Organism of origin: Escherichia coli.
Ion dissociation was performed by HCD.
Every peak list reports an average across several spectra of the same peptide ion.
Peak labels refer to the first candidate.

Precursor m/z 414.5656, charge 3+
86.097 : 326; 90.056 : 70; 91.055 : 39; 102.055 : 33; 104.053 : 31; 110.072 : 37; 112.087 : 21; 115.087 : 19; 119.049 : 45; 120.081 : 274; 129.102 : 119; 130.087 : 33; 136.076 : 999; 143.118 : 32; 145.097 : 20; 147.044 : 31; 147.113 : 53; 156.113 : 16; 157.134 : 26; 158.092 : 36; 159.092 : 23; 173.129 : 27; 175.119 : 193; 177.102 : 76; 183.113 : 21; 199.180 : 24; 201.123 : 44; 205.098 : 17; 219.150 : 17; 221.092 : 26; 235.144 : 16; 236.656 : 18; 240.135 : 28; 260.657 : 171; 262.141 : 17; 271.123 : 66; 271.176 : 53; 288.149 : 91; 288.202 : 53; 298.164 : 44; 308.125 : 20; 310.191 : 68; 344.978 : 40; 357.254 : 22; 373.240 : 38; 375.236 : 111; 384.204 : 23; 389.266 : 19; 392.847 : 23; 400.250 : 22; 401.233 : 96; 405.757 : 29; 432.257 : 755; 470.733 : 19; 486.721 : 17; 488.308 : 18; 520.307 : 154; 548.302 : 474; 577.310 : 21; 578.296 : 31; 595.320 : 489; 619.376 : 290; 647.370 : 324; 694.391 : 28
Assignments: 175.119 = y1, 288.202 = y2, 375.236 = y3, 432.257 = y4, 595.320 = y5, 298.164 = y5++, 694.391 = y6, 288.149 = b2, 401.233 = b3, 201.123 = b3++, 548.302 = b4, 647.370 = b5, 158.092 = y1-NH3, 271.176 = y2-NH3, 577.310 = y5-H2O, 578.296 = y5-NH3, 271.123 = b2-NH3, 384.204 = b3-NH3, 373.240 = a3, 520.307 = a4, 619.376 = a5, 221.092 = int(YG), 308.125 = int(YGS), 86.097 = L/I immonium, 104.053 = M immonium, 112.087 = R-NH3 immonium, 120.081 = F immonium, 136.076 = Y immonium
ID: MRIFVYGSLR, probability 99%
Modified residues: none; Elemental formula: C57H92N16O13S; Theoretical neutral mass: 1240.6750 Da; Share of listed intensity explained: 80%; Cleavages seen: 8 of 9